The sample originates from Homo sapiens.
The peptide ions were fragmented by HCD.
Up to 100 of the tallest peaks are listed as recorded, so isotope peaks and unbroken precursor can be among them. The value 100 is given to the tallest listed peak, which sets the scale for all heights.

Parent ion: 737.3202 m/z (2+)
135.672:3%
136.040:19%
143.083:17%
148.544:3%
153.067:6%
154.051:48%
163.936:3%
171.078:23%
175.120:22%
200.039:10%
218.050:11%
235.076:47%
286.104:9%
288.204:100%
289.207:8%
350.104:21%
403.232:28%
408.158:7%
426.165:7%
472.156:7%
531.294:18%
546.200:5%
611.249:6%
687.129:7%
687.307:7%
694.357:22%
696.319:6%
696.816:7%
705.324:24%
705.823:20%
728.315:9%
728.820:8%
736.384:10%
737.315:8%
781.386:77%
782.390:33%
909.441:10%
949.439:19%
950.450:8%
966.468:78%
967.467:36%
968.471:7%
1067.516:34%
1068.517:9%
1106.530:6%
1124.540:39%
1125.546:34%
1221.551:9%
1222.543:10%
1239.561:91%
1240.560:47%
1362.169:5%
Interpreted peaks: 175.120 y1, 288.204 y2, 403.232 y3, 531.294 y4, 694.357 y5, 781.386 y6, 909.441 y7, 966.468 y8, 1067.516 y9, 1124.540 y10, 1239.561 y11, 235.076 b2, 350.104 b3, 949.439 y8-NH3, 1106.530 y10-H2O, 1221.551 y11-H2O, 1222.543 y11-NH3, 171.078 b2-CH4SO, 286.104 b3-CH4SO, 705.324 prec-CH4SO^2, 728.315 prec-H2O^2, 289.207 y2 isotope, 705.823 prec-CH4SO^2 isotope, 728.820 prec-H2O^2 isotope, 782.390 y6 isotope, 950.450 y8-NH3 isotope, 967.467 y8 isotope, 968.471 y8 2nd isotope, 1068.517 y9 isotope, 1125.546 y10 isotope, 1240.560 y11 isotope
Peptide call: SM(+15.99)DGTGQSYQDLR
P(correct): 99%
Other candidates: none close
Modified residues: oxidation on M2
Molecular formula: C58H92N18O25S
Error: +3.8 ppm
Backbone bonds with an ion: 11 of 12
Measured neutral mass: 1472.626 Da